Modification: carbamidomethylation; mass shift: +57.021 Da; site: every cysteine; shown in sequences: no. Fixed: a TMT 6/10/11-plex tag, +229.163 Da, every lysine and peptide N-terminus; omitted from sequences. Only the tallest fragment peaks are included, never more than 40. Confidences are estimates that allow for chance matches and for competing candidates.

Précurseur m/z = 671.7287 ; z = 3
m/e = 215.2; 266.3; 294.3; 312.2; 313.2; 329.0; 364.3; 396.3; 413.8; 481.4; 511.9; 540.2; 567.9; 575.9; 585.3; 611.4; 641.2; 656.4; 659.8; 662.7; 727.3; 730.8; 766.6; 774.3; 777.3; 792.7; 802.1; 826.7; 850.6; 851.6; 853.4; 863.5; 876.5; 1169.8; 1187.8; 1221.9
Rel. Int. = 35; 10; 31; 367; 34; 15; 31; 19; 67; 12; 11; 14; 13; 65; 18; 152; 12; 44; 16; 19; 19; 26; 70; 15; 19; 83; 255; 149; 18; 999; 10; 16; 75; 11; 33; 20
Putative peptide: AAAAAAAVPVGAAPAAAAVPPV [0.90]
Modifications: only the fixed ones; Calculated mass: 2012.1622 Da; Error: +1.1 ppm; Backbone bonds with an ion: 10 of 21; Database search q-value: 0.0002; Source protein: Major facilitator superfamily (PAPYR_8572, A0ABQ8UFV2); Residues: 450-471; Species: Paratrimastix pyriformis; Observed mass: 2012.164 Da; Stretches of unproven order: A1-A6, P9-A12, P14-A16, P21-V22
Interpreted peaks:
215.2	y2
294.3	y3-18
312.2	y3
364.3	b7^2
413.8	b8^2
575.9	b12^2
611.4	b13^2
656.4	b6
730.8	b16^2
766.6	b17^2
792.7	y9
802.1	b18^2
826.7	b8
851.6	b19^2
1187.8	y14

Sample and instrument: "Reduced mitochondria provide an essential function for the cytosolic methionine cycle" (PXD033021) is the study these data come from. Material from Paratrimastix pyriformis was analysed. Experimental condition: material: cells; tmt channels: differential centrifugation subcellular fractions (LOPIT). Enzyme used for proteolysis: trypsin. Mass spectrometer: Orbitrap Fusion. Fragmentation method: CID. Fragment m/z values are accurate only to about 0.5.